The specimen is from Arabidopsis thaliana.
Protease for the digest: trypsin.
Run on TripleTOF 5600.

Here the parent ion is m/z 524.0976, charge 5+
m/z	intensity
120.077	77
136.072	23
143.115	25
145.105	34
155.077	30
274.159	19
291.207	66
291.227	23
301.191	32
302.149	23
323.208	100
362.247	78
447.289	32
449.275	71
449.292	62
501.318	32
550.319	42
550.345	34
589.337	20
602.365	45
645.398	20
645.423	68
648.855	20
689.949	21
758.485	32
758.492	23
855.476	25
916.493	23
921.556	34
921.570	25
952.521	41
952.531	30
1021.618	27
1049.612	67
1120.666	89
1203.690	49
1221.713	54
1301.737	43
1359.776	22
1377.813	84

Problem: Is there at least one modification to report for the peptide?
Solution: Yes. Modification(s): an iTRAQ 4-plex tag on the N-terminus, an iTRAQ 4-plex tag on K2 and an iTRAQ 4-plex tag on K21.

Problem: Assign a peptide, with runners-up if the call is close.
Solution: {"(itraq4)-LK(itraq4)DIYQATVGISSPGFTTSAK(itraq4)": "99%"}

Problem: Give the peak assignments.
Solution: 302.149 -> internal PGF, 323.208 -> b3^2, 362.247 -> y2, 449.292 -> y3, 501.318 -> internal K(itraq4)DI, 550.345 -> y4, 602.365 -> b8-H2O^2, 645.423 -> b3, 648.855 -> y12^2, 758.492 -> b4, 855.476 -> y7, 921.570 -> b5, 952.521 -> y8, 1049.612 -> b6, 1120.666 -> b7, 1203.690 -> b8-H2O, 1221.713 -> b8, 1359.776 -> b10-H2O, 1377.813 -> b10

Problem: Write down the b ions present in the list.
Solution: b3, b4, b5, b6, b7, b8 and b10.